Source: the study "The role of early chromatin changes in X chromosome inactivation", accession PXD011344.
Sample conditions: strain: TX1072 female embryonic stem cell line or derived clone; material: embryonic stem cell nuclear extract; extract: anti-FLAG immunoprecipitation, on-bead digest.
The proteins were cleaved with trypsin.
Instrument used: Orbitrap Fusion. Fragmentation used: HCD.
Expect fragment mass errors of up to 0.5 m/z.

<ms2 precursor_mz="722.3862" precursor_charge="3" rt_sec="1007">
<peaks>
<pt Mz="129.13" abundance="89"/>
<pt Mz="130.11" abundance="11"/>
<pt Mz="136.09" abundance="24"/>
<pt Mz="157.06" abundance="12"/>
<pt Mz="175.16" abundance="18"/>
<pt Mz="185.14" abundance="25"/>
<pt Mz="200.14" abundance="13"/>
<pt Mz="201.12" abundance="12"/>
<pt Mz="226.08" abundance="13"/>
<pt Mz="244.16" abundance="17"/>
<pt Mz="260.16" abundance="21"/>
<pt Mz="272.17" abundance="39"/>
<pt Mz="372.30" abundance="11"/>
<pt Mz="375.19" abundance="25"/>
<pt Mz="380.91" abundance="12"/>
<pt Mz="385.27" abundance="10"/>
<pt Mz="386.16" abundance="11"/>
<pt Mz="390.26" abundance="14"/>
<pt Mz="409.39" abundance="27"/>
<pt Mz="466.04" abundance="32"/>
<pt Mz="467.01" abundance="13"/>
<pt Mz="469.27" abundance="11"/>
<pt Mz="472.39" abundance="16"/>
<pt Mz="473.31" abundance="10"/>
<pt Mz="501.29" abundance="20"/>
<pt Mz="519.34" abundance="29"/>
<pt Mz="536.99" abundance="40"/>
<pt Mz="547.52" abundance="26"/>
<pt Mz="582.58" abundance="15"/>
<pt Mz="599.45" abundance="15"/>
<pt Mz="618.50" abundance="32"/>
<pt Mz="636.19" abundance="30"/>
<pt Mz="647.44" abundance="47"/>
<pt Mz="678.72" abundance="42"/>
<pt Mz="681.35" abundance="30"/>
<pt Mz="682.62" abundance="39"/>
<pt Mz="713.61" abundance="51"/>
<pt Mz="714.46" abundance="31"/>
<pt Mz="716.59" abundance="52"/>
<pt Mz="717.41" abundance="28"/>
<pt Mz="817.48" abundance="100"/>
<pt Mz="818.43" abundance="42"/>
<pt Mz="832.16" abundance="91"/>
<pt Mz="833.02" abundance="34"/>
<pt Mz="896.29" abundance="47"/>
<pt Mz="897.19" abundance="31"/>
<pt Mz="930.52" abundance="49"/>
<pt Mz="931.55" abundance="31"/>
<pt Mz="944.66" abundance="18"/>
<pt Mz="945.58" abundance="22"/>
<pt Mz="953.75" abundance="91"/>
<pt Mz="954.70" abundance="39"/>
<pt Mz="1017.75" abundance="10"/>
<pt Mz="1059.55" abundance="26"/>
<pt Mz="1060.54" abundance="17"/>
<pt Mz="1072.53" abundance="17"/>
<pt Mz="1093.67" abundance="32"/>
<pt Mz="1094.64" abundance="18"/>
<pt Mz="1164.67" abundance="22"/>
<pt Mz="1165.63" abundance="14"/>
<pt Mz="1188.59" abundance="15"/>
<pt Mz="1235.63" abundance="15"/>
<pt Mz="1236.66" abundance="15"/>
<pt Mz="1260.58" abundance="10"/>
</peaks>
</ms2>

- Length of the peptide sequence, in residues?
  19 residues in total.

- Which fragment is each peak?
  175.16 (y1 +R), 390.26 (y3 +TN), 519.34 (y4 +E), 647.44 (y5 +K), 380.91 (y6^2+ +L), 817.48 (y7 +G), 409.39 (y7^2+), 930.52 (y8 +I), 466.04 (y8^2+), 1093.67 (y9 +Y), 547.52 (y9^2+), 1164.67 (y10 +A), 682.62 (y12^2+ +AQ), 832.16 (y15^2+ +GEI), 896.29 (y16^2+ +K), 953.75 (y17^2+ +D), 636.19 (y17^3+), 1017.75 (y18^2+ +K), 678.72 (y18^3+), 260.16 (b2 +MK), 375.19 (b3 +D), 1072.53 (b10), 536.99 (b10^2+), 1235.63 (b11 +Y), 618.50 (b11^2+), 372.30 (y3-H2O), 944.66 (y17-H2O^2+), 501.29 (b9^2+ or y4-H2O), 716.59 (precursor-H2O^3+), 136.09 (imm. Y), 818.43 (y7 M+1), 931.55 (y8 M+1), 1094.64 (y9 M+1), 1165.63 (y10 M+1)

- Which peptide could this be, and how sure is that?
  MKDKGEIAQAYIGLKETNR (almost certain, 99%)

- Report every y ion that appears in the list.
  y1, y3, y4, y5, y6, y7, y8, y9, y10, y12, y15, y16, y17 and y18.

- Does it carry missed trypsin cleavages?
  Yes: after K2, K4 and K15 (3 in all).

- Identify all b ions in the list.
  b2, b3, b10 and b11.

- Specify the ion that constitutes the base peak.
  The peak at m/z 817.48 belongs to y7, i.e. the last 7 residues (GLKETNR), charge 1+.